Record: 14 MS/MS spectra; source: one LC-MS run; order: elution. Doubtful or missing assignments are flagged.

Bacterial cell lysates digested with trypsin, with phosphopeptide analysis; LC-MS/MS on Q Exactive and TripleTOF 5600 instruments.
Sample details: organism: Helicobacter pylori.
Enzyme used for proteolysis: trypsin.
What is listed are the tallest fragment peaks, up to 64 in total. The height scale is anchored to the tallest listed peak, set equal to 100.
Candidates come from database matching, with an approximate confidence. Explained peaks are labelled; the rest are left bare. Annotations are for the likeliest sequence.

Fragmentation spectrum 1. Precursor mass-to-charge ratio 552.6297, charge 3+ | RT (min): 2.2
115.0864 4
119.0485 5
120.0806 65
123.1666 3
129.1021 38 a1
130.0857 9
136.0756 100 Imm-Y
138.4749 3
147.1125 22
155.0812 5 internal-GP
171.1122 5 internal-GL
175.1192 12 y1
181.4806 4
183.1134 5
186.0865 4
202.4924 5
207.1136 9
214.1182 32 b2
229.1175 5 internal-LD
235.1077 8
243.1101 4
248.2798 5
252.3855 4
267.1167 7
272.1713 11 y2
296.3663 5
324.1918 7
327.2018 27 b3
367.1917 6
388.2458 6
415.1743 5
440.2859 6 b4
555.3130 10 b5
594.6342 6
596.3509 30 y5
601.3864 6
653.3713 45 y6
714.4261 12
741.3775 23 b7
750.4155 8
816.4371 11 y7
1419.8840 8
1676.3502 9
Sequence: (+57.02)-VGLLDADVYGPNIPR, 70%
Observed mass: 1654.867 Da

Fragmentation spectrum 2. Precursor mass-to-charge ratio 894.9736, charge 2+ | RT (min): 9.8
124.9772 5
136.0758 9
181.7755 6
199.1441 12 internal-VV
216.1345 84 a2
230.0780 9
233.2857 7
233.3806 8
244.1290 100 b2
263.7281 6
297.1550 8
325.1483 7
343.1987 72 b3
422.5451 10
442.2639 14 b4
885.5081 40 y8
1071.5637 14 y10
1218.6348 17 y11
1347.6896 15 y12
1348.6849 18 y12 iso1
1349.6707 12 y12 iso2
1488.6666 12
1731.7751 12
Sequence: (+57.02)-SVVVEFDAPATQDLIK, 35%
Observed mass: 1787.933 Da

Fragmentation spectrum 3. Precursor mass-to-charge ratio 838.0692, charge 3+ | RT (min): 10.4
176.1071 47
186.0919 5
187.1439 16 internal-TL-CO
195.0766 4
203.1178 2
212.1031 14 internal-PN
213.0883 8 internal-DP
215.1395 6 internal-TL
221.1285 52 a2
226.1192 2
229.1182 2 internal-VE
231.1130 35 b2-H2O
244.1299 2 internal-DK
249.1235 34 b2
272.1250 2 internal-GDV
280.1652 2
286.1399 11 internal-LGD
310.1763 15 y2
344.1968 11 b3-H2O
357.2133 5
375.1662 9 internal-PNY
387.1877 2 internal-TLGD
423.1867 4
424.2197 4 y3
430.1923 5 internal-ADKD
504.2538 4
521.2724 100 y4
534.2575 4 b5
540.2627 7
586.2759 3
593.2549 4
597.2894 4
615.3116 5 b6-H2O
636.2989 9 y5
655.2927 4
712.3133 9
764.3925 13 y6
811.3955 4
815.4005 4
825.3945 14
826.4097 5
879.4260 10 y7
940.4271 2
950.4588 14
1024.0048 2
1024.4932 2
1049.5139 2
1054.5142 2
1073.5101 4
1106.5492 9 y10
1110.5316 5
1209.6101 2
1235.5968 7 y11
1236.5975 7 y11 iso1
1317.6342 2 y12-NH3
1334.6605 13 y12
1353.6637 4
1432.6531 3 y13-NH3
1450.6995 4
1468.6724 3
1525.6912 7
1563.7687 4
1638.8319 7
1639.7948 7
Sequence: FTLGDVEM(+57.02)LDVEGVADKDPNYK, 40%; or FTLGDVE(+57.02)MLDVEGVADKDPNYK, 20%; or FTLGDVEMLD(+57.02)VEGVADKDPNYK, 10%
The site of the modification is ambiguous.
Observed mass: 2511.186 Da

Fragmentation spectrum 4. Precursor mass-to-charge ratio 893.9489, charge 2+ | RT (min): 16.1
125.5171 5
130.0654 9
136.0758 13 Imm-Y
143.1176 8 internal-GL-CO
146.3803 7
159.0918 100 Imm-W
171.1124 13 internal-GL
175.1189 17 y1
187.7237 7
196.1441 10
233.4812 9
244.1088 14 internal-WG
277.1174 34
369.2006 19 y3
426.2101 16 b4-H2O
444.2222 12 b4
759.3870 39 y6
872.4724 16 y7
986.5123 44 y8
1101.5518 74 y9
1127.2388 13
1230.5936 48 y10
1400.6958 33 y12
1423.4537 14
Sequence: LSWGLEN(+0.98)NIYNLGHR, 95%
Matched intensity: 81%; Bond coverage: 9 of 14; Observed mass: 1785.883 Da

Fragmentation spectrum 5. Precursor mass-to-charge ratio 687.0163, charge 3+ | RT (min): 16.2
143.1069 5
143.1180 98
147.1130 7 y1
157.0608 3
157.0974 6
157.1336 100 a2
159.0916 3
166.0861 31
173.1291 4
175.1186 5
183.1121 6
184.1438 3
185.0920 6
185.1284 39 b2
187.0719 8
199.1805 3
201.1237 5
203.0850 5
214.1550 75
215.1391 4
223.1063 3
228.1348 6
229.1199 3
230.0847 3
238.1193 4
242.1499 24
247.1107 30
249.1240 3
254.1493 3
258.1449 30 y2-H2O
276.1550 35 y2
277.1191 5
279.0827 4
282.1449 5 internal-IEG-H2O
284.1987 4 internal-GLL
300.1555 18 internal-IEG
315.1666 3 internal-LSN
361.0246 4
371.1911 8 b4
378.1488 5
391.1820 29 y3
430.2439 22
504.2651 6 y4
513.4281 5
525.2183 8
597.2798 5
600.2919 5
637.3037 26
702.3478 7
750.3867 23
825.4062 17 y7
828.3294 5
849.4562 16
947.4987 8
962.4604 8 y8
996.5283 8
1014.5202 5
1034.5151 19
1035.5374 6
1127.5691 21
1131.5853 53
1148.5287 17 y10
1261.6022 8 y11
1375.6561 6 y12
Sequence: AIEGLLSNLDAHSAYLN(+0.98)EK, 99%
Matched intensity: 36%; Bond coverage: 11 of 18; Observed mass: 2058.027 Da

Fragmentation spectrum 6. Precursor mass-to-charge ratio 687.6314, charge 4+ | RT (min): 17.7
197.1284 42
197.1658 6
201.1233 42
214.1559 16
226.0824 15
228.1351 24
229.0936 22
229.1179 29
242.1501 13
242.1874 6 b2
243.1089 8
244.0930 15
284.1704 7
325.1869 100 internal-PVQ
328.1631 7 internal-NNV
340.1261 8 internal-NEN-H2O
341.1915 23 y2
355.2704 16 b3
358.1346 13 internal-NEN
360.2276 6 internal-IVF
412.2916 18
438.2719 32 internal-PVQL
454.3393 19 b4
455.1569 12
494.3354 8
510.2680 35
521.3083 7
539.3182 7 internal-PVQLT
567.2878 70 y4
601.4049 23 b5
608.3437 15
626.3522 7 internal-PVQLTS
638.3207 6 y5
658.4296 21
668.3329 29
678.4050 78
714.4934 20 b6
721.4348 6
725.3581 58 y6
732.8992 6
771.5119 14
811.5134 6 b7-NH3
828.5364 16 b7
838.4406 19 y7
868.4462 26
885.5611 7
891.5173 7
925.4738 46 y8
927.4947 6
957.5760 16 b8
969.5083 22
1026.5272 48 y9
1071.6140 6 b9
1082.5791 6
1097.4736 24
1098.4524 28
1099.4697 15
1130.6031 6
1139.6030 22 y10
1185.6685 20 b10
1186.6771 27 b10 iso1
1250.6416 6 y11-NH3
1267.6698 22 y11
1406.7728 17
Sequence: KLIVFLNENNVPVQLTSISAPEH(+57.02)K, 65%; or KLIVFLNENNVPVQLTSISAPE(+57.02)HK, 10%
The site of the modification is ambiguous.
Observed mass: 2746.496 Da

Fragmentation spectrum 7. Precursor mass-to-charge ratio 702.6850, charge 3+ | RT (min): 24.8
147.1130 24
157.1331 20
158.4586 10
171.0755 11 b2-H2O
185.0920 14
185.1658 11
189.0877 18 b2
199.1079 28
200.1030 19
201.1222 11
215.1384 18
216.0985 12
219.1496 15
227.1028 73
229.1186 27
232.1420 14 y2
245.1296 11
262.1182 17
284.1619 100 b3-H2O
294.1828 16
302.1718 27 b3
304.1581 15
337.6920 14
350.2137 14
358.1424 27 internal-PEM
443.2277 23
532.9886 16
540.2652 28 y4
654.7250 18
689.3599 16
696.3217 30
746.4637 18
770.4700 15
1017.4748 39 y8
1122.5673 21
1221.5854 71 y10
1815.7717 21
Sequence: STILPEMIGFTYNVH(+57.02)NGR, 35%
Observed mass: 2105.033 Da

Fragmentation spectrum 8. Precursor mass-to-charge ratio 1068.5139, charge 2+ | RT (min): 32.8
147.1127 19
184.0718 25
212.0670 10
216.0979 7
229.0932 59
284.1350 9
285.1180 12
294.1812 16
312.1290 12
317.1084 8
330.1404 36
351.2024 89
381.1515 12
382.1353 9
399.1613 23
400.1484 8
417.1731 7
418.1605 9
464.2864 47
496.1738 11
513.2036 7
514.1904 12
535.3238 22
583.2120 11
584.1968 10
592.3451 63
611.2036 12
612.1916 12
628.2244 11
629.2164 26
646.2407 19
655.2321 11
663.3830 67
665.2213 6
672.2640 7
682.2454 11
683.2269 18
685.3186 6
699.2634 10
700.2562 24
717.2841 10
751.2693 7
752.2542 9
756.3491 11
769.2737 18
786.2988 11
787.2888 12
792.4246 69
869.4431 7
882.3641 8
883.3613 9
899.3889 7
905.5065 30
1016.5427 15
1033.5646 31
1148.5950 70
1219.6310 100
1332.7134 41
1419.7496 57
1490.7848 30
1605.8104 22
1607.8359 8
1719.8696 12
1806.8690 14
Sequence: no reliable match
Observed mass: 2135.013 Da

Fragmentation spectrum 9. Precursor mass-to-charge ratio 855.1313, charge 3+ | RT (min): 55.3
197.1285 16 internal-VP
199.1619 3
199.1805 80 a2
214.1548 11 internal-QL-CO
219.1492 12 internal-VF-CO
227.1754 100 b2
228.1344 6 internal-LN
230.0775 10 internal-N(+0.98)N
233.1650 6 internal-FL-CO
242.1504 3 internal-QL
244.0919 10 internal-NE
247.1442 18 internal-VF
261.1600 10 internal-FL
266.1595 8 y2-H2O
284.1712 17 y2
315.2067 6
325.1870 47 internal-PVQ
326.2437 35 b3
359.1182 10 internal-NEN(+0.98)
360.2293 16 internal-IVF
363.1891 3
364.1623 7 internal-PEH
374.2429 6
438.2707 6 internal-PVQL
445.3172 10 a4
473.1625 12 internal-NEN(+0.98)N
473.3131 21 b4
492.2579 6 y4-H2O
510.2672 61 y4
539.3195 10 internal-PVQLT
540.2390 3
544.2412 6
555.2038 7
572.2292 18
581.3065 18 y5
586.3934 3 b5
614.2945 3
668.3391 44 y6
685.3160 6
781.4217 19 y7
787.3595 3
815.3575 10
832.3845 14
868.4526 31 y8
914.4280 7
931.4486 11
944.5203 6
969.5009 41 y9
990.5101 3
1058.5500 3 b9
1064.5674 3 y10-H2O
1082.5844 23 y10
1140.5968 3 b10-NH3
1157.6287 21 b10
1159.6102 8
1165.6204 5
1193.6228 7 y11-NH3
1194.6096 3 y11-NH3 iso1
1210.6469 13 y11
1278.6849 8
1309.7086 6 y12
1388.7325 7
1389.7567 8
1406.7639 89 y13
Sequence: LIVFLNEN(+0.98)NVPVQLTSISAPEHK, 50%; or LIVFLN(+0.98)ENNVPVQLTSISAPEHK, 35%; or LIVFLNENN(+0.98)VPVQLTSISAPEHK, 15%
The site of the modification is ambiguous.
Observed mass: 2562.372 Da

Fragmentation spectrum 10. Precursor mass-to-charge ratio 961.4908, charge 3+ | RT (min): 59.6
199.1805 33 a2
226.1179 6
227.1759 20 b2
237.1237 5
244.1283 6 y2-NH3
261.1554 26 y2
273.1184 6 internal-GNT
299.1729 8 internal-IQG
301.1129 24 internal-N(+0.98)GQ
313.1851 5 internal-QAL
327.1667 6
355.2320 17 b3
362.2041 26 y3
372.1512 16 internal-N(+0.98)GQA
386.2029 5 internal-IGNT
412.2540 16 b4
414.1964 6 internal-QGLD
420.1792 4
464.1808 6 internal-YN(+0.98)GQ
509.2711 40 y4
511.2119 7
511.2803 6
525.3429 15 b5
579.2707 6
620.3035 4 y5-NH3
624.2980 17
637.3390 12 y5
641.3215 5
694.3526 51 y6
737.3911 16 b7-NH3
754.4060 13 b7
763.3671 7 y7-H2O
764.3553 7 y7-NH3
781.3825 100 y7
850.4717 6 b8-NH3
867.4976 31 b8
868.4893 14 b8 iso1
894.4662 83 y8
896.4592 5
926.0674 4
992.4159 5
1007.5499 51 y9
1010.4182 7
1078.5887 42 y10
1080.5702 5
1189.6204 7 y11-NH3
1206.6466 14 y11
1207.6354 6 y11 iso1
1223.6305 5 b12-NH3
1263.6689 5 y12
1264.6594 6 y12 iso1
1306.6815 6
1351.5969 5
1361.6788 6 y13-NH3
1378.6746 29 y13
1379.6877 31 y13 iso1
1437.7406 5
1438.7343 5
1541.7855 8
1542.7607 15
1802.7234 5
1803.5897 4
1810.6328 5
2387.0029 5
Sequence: LIQGLDNIGNTTTYN(+0.98)GQALLSGQFTNK, 90%
Matched intensity: 85%; Bond coverage: 18 of 26; Observed mass: 2881.451 Da

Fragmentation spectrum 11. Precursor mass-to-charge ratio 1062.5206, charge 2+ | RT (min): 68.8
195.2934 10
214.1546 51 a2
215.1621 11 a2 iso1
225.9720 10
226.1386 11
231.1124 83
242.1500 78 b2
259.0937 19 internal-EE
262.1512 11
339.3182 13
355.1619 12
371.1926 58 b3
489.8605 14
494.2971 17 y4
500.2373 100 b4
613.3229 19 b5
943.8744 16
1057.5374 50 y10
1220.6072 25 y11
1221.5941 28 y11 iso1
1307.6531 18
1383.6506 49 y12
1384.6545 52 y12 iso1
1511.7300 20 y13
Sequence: (+57.02)-IAEELQYYGSNSFASFIK, 40%
Observed mass: 2123.027 Da

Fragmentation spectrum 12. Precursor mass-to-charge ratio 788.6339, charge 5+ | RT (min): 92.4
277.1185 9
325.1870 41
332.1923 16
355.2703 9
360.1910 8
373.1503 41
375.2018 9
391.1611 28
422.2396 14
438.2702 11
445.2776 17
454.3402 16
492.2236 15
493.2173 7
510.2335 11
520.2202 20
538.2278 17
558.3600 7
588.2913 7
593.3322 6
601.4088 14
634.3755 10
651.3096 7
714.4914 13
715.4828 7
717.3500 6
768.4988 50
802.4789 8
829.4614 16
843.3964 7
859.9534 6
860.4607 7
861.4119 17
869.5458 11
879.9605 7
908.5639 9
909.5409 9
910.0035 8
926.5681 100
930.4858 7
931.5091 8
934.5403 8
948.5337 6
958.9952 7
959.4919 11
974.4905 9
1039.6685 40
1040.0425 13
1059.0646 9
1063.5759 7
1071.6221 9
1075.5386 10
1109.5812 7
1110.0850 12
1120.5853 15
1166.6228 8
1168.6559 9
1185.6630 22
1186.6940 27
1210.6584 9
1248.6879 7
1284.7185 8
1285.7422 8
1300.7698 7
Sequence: not identified
Observed mass: 3938.133 Da

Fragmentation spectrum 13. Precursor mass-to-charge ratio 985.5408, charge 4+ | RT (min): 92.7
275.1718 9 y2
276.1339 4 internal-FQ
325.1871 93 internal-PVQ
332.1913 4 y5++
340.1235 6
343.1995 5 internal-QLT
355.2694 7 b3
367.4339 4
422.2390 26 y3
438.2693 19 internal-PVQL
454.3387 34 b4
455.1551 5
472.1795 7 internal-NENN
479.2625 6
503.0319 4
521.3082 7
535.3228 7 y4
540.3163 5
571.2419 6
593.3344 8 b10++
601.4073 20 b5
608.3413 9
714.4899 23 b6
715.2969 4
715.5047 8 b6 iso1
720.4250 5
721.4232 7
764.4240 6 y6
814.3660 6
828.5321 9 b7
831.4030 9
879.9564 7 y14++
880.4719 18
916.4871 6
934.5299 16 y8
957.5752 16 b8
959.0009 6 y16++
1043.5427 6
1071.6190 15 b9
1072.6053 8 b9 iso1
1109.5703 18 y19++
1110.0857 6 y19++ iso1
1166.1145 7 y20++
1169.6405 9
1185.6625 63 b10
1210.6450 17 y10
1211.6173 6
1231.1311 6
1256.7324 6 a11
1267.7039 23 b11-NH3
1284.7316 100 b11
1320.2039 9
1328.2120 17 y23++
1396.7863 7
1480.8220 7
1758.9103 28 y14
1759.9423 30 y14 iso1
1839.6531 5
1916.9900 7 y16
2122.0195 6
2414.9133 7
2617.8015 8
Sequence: KLIVFLNENNVPVQLTSISAPEH(+57.02)KFEGLTQIFQK, 50%; or KLIVFLNENNVPVQLTSISAPEHK(+57.02)FEGLTQIFQK, 15%; or KLIVFLNENNVPVQLTSISAPE(+57.02)HKFEGLTQIFQK, 10%
The site of the modification is ambiguous.
Observed mass: 3938.134 Da

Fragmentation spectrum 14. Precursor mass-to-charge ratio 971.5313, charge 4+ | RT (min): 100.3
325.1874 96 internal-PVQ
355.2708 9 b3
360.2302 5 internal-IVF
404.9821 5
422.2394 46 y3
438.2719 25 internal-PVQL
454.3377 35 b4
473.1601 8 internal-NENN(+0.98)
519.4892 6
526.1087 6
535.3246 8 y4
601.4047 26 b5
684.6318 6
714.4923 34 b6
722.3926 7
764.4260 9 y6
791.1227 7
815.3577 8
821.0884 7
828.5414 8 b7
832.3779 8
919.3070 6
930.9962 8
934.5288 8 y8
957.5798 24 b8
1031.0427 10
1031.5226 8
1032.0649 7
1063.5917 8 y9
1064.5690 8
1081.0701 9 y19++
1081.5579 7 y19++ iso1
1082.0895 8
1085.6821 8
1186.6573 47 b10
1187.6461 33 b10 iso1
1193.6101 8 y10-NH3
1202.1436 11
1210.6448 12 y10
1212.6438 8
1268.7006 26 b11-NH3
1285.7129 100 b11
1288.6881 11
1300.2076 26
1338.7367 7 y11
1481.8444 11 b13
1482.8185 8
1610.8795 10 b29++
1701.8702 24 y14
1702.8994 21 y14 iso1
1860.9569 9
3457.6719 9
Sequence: KLIVFLNENN(+0.98)VPVQLTSISAPEHKFEGLTQIFQK, 60%; or KLIVFLNEN(+0.98)NVPVQLTSISAPEHKFEGLTQIFQK, 35%
The site of the modification is ambiguous.
Observed mass: 3882.096 Da